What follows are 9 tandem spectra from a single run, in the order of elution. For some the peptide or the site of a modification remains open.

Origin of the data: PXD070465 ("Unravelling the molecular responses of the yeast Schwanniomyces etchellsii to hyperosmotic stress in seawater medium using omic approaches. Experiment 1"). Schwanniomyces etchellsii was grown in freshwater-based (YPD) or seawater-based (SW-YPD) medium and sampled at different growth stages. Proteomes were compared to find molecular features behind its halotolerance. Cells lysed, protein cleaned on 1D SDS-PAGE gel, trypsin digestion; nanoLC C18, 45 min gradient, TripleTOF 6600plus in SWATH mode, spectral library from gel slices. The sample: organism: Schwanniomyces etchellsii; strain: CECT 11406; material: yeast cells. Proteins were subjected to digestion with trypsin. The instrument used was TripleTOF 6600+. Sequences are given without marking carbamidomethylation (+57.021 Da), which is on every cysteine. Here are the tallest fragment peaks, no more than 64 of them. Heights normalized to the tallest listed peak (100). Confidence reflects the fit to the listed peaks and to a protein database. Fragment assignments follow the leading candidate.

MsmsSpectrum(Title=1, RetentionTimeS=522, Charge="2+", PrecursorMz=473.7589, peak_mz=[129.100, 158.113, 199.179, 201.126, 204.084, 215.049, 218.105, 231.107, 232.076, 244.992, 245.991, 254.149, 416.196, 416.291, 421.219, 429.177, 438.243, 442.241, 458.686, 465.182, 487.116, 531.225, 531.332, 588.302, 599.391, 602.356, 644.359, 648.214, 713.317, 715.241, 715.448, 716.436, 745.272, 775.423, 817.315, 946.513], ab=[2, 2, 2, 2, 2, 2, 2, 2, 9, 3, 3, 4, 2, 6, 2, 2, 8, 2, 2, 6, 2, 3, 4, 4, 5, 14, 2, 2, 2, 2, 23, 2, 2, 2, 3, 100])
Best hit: no peptide assigned
Neutral mass: 945.503 Da

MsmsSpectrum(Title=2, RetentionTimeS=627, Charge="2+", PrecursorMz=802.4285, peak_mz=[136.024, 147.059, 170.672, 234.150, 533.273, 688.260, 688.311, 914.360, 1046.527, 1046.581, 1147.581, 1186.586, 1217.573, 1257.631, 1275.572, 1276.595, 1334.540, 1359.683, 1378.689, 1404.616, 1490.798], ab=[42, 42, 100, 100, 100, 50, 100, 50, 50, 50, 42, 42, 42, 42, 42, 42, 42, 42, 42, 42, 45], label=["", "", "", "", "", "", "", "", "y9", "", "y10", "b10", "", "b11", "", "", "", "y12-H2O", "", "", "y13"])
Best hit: LLTETKEQQDALSK (confidence 80%)
Neutral mass: 1602.842 Da

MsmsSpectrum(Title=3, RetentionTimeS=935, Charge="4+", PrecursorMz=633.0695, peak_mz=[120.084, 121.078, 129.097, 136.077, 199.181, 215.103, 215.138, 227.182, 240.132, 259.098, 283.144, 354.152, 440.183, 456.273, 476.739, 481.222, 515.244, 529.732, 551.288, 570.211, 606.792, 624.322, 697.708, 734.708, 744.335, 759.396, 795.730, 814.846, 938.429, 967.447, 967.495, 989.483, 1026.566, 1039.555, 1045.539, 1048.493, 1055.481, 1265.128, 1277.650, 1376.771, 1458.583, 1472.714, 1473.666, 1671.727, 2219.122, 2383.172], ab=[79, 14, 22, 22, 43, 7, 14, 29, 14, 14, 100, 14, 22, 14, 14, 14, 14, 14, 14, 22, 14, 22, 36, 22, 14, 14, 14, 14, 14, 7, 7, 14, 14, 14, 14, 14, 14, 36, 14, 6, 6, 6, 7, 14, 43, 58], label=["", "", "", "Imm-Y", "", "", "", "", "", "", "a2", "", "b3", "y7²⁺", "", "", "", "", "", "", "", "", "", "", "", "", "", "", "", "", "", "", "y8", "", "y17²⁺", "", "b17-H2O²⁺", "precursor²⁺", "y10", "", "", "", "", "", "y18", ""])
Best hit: FYEIEEKDVVNHDHCVLVKR (confidence 55%)
Neutral mass: 2528.249 Da

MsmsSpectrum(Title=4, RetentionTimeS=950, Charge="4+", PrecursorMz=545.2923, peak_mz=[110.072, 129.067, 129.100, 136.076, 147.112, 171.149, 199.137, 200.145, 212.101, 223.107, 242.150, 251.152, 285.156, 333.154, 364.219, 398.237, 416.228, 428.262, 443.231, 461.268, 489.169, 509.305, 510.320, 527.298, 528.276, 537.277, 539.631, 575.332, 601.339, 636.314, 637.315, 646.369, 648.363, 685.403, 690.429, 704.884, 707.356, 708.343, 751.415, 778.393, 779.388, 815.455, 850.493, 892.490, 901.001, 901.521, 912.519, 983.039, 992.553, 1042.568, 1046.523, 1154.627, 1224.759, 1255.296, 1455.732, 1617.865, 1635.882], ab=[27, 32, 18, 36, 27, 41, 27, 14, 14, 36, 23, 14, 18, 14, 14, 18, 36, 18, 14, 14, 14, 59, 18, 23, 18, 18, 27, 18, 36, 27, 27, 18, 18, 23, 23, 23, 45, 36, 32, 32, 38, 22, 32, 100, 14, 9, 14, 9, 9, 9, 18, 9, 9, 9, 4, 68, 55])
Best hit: none found
Neutral mass: 2177.140 Da

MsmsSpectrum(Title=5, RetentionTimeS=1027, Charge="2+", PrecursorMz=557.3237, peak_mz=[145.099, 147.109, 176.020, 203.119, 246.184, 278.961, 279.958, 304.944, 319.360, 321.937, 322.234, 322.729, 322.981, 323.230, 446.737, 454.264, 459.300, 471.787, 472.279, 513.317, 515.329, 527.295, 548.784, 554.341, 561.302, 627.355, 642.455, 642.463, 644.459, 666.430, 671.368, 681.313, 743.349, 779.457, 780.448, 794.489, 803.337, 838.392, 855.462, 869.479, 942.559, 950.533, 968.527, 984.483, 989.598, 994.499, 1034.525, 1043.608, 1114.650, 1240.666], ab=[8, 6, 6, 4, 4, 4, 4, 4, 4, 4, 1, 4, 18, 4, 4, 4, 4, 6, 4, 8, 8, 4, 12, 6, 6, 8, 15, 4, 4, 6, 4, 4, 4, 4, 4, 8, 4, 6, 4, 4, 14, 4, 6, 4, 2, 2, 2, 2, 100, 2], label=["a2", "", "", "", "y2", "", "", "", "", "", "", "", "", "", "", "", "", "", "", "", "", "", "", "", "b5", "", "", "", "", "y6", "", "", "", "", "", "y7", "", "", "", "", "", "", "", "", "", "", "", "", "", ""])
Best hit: ATFQLHGIVK (confidence 65%)
Neutral mass: 1112.633 Da

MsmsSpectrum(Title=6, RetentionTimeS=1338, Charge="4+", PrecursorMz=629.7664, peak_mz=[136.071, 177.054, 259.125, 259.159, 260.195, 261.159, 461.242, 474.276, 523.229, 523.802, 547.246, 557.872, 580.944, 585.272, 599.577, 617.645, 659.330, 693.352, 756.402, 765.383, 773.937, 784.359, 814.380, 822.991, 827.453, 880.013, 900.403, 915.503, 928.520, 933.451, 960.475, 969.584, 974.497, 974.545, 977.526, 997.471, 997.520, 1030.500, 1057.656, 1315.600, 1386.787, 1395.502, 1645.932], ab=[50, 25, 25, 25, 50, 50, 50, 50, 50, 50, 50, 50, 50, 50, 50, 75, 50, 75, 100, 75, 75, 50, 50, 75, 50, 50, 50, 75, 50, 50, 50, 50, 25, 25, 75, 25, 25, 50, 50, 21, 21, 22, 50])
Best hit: unassigned
Neutral mass: 2515.036 Da

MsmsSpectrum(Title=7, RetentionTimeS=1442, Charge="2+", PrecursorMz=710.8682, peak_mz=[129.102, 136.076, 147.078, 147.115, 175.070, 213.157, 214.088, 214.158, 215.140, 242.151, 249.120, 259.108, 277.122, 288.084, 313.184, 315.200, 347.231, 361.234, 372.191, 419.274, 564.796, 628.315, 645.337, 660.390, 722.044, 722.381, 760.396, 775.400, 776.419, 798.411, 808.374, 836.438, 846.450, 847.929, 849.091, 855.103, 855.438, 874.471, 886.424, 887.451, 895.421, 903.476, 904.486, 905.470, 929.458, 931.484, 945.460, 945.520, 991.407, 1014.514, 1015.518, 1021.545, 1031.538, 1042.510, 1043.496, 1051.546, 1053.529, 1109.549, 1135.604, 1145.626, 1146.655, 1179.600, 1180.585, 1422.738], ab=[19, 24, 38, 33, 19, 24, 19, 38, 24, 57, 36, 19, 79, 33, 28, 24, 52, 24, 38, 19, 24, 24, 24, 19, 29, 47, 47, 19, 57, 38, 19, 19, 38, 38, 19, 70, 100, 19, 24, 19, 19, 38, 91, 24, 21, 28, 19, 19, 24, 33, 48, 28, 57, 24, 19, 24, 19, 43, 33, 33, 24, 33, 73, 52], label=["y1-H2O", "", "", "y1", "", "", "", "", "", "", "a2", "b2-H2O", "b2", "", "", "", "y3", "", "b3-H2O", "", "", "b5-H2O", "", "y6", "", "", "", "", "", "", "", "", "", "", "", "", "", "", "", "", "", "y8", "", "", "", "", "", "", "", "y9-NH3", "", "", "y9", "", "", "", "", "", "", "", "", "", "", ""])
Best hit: EFLQQDELASLK (confidence 90%)
Calculated monoisotopic mass: 1419.7246 Da; Share of listed intensity explained: 21%; Neutral mass: 1419.722 Da; Order not shown by the fragments: E1-F2, Q5-D6, E7-A9, S10-L11

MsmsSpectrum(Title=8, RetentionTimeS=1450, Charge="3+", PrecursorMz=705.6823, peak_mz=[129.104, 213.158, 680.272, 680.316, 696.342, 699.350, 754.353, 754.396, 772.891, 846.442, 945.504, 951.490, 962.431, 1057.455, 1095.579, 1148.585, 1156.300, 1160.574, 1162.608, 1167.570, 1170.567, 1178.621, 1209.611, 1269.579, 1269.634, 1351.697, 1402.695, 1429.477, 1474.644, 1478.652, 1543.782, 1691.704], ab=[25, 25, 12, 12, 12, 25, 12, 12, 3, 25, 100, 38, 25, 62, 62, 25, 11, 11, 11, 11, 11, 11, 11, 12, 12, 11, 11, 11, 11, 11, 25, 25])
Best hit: unassigned
Neutral mass: 2114.025 Da

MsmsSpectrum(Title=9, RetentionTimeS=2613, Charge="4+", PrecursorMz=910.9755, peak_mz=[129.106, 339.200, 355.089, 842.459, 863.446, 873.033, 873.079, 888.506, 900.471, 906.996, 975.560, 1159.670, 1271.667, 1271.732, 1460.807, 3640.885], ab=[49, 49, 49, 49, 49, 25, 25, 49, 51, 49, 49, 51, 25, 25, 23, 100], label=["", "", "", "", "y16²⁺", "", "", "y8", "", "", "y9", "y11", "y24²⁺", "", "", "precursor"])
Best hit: EQLKEVDEKLADMSTVVAQTEHALSSELIAISR (confidence 60%)
Neutral mass: 3639.873 Da